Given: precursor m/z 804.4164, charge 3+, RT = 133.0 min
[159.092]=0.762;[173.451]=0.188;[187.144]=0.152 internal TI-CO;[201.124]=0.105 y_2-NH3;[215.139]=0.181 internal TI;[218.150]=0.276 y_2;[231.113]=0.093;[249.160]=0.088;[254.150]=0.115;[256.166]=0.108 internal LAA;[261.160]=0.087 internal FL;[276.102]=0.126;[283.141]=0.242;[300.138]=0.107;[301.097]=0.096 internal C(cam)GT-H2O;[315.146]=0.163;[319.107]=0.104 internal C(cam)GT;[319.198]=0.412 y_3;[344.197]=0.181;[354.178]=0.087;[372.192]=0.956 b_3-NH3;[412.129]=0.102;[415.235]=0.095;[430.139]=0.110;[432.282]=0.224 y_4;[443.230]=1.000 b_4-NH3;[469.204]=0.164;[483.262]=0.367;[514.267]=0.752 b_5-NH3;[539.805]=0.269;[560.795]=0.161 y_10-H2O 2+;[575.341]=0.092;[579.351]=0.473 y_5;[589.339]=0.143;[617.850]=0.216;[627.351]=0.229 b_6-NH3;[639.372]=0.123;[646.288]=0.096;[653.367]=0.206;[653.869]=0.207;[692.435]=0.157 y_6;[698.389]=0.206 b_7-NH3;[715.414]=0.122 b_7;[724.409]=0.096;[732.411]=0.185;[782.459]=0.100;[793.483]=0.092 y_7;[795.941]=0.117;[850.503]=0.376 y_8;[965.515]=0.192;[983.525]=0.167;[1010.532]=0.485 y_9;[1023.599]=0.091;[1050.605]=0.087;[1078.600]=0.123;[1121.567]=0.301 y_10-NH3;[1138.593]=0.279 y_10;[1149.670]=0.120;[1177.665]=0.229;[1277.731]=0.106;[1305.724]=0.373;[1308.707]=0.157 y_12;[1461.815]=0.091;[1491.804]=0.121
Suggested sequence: QFLAALAMGAEGIQC(cam)GTIFLTAK - 90%
Modifications: carbamidomethylation on C15 | Molecular formula: C108H175N27O31S2 | Matched intensity: 53% | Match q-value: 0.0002 | Protein: Putative enoyl-[acyl-carrier-protein] reductase II (fabI, D5RC53) | Location: 177-199 | Neutral mass: 2410.227 Da | Stretches of unproven order: Q1-A7, M8-E11, G12-I13, A22-K23

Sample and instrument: Taxonomy: Fusobacterium nucleatum subsp. nucleatum ATCC 23726. The digestion used trypsin. Run on Orbitrap Fusion, fragmented with HCD.